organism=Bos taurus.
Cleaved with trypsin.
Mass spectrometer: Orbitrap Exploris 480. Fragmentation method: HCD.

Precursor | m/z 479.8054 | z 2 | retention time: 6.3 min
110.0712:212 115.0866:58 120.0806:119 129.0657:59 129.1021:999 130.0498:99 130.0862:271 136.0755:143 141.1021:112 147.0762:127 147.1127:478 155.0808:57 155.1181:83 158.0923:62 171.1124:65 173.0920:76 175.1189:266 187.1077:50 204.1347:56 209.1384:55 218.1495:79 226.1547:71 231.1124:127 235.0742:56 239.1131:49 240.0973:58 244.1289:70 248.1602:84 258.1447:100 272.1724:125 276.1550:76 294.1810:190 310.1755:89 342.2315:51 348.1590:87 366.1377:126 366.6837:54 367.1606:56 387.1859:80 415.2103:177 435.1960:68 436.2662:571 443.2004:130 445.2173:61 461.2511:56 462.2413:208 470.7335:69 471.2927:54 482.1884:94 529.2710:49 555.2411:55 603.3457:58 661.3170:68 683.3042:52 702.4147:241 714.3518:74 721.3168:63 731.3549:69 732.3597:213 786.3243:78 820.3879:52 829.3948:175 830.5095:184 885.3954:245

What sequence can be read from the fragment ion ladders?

The uncharged mass of the precursor at m/z 479.8054 (2+) is 957.596 Da.

Reading the y ions from the C-terminus, with water plus a proton (19.018) as the start:
y1 147.1127: +128.0949 = K
y2 248.1602: +101.0475 = T
y? 603.3457: +355.1855 = residues not identified by this step
y? 702.4147: +99.0690 = V
y? 830.5095: +128.0948 = K
The gap from the last y ion to the whole peptide (MH+) is 128.09, which corresponds to K

These singly charged ions give only part of the sequence: KKV(355.1855 Da)TK.

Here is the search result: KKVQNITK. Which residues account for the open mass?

- QNI: calculated 355.186, observed 355.1855
The peptide's calculated mass is 957.597 Da.

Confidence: 99%
Ion assignments:
129.1021	y1-H2O
130.0862	y1-NH3
147.1127	y1
248.1602	y2
471.2927	prec-NH3^2+
603.3457	y5
702.4147	y6
830.5095	y7